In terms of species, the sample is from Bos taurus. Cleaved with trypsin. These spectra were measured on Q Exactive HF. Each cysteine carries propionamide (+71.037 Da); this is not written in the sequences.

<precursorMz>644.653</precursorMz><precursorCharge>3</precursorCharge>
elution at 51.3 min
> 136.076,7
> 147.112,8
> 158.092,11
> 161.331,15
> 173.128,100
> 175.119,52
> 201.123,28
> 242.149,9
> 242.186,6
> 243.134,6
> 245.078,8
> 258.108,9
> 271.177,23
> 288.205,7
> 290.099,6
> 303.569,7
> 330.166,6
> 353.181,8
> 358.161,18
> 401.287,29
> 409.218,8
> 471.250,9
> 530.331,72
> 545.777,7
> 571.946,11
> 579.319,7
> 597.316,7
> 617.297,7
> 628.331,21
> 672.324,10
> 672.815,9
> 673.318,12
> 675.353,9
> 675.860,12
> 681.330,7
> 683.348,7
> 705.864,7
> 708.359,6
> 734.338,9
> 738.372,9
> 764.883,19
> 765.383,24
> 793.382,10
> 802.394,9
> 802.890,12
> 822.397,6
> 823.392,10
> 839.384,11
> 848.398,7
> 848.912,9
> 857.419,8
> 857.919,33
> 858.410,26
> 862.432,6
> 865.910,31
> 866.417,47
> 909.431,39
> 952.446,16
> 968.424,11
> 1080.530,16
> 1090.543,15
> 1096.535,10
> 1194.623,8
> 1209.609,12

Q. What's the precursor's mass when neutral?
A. M = (m/z − 1.00728) × 3 = 1930.937 Da.

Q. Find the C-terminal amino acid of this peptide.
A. R (arginine).

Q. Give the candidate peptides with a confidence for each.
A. SIQEIQE[+14.0157]LDKDDESLR, fairly high, 85%

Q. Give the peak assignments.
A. y1-NH3 at 158.092; a2 at 173.128; y1 at 175.119; b2 at 201.123; y2-NH3 at 271.177; y2 at 288.205; internal ESL at 330.166; y9++ at 545.777; y10++ at 617.297; y11-H2O++ at 672.324; y11-NH3++ at 672.815; y11-NH3++ isotope at 673.318; y11++ at 681.330; y6 at 734.338; y13-H2O++ at 793.382; y13++ at 802.394; y13++ isotope at 802.890; y14-H2O++ at 857.419; y14-NH3++ at 857.919; y7 at 862.432; y14++ at 866.417; y9 at 1090.543

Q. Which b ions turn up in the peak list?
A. b2.

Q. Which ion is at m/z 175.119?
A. The signal at m/z 175.119 is annotated y1: the last residue (R), charge 1+.

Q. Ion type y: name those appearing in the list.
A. y1, y2, y6, y7, y9, y10, y11, y13 and y14.